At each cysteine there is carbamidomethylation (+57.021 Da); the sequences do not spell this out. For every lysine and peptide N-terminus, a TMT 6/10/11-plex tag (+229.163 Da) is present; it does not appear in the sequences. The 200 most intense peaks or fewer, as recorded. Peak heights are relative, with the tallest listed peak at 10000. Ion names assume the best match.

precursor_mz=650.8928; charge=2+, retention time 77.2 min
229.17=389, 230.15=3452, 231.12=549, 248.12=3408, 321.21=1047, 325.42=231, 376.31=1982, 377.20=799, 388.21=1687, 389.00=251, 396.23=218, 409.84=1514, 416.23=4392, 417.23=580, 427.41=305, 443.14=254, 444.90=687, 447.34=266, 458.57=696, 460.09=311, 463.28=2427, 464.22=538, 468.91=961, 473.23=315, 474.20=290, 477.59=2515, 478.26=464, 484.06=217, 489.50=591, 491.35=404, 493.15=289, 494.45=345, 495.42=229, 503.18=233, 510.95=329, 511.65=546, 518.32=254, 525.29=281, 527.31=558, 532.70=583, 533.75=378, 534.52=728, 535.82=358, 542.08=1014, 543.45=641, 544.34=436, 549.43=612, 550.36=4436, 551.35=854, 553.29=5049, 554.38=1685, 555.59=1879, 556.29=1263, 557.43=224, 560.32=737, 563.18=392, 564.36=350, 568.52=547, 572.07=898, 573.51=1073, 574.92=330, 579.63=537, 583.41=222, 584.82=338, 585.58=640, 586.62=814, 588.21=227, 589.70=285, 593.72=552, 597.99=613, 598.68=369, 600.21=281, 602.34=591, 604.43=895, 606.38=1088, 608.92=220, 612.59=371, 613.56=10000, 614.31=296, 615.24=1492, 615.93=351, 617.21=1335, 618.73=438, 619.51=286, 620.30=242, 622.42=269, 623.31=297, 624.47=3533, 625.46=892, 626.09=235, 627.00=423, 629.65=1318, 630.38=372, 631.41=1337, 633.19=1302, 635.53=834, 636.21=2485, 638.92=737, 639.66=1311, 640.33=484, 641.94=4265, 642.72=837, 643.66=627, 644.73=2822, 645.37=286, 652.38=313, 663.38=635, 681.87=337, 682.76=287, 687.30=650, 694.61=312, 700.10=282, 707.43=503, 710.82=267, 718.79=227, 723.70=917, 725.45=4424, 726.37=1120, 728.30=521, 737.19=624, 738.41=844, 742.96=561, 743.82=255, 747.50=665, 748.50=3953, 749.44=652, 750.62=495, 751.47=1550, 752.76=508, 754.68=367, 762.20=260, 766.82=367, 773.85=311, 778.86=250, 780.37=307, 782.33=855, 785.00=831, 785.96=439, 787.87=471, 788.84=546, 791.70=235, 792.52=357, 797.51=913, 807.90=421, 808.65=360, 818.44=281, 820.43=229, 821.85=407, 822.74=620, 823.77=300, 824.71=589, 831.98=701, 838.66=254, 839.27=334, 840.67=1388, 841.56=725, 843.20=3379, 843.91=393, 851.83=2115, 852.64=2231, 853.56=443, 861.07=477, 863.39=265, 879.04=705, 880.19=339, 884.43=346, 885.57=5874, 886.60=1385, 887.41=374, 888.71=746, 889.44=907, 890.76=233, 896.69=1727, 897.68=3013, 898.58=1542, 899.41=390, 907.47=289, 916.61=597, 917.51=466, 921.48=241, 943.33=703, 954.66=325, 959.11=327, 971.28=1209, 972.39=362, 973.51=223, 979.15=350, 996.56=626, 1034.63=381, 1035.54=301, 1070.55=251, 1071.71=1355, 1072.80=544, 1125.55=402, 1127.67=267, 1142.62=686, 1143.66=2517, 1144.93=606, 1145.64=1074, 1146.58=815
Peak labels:
| m/z | ion |
|---|---|
| 376.31 | y1 |
| 463.28 | y2 |
| 550.36 | y3 |
| 748.50 | y5 |
| 885.57 | y6 |
| 416.23 | b1 |
| 553.29 | b2 |
| 751.47 | b4 |
| 631.41 | y4-H2O |
| 388.21 | a1 |
| 525.29 | a2 |
| 624.47 | a3 |
| 641.94 | p-H2O²⁺ |
| 417.23 | b1 isotope |
| 464.22 | y2 isotope |
| 551.35 | y3 isotope |
| 554.38 | b2 isotope |
| 749.44 | y5 isotope |
| 886.60 | y6 isotope |
Proposed sequence: WHVVSSK (85%) / another sequence or form (15%)
Formula: C55[13C]8H99N13[15N]2O14; Calculated mass: 1299.7705 Da; Precursor mass error: +0.4 ppm; Matched intensity: 25%; Bond coverage: 5 of 6; Protein: Microtubule-actin cross-linking factor 1, isoforms 6/7 (MACF1, O94854); Residues: 2550-2556; Measured neutral mass: 1299.771 Da

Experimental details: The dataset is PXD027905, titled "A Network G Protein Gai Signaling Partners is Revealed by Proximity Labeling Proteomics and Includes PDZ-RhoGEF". Species: Homo sapiens. Peptides were generated by digestion with trypsin. Acquisition details: instrument Orbitrap Fusion, fragmentation CID. Fragment m/z values are accurate only to about 0.5.